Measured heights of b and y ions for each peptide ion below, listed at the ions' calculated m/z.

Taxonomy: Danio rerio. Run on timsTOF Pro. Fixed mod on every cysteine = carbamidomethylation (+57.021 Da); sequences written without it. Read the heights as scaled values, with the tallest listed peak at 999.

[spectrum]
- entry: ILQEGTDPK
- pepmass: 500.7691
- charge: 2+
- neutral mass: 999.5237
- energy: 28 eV
#m/e|Abundance|ion
244.17|856|y2
355.23|585|b3
359.19|585|y3
484.28|528|b4
517.26|128|y5
646.30|999|y6
757.37|285|b7
774.36|300|y7
887.45|970|y8

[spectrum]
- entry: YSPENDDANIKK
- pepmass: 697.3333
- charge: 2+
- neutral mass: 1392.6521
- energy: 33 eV
#m/e|Abundance|ion
251.10|833|b2
275.21|703|y2
388.29|999|y3
573.37|684|y5
688.40|703|y6
706.27|204|b6
803.43|240|y7
917.47|444|y8
1046.51|980|y9
1119.46|574|b10
1143.56|666|y10

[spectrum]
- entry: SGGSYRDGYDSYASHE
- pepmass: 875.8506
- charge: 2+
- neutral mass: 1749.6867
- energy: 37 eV
#m/e|Abundance|ion
285.12|824|y2
372.15|999|y3
443.19|387|y4
606.25|637|y5
608.28|500|b6
693.28|425|y6
723.31|824|b7
780.33|275|b8
808.31|187|y7
1028.40|125|y9
1058.42|137|b10
1145.45|312|b11
1466.58|487|b14

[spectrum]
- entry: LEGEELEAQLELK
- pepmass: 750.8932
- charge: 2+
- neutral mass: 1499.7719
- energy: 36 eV
#m/e|Abundance|ion
300.16|722|b3
389.24|138|y3
429.20|645|b4
502.32|768|y4
558.24|645|b5
630.38|138|y5
671.32|200|b6
701.42|799|y6
830.46|999|y7
943.55|538|y8
1072.59|722|y9
1258.65|384|y11

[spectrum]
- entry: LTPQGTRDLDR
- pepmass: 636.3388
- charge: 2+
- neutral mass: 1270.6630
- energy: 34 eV
#m/e|Abundance|ion
290.15|369|y2
403.23|999|y3
518.26|277|y4
869.45|84|b8
960.49|378|y8
1057.54|252|y9
1097.56|176|b10

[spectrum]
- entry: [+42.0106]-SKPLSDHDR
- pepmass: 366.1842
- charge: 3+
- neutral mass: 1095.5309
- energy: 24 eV
#m/e|Abundance|ion
290.15|420|y2
315.14|445|y5(2+)
355.20|146|b3
420.20|159|y7(2+)
427.20|719|y3
468.28|604|b4
542.23|235|y4
629.26|999|y5
742.35|363|y6
839.40|280|y7

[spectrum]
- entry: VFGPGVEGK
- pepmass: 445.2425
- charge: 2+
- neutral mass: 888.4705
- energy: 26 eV
#m/e|Abundance|ion
304.17|559|b3
333.18|519|y3
432.25|999|y4
458.24|493|b5
489.27|639|y5
586.32|426|y6
643.34|346|y7
686.35|200|b7
790.41|440|y8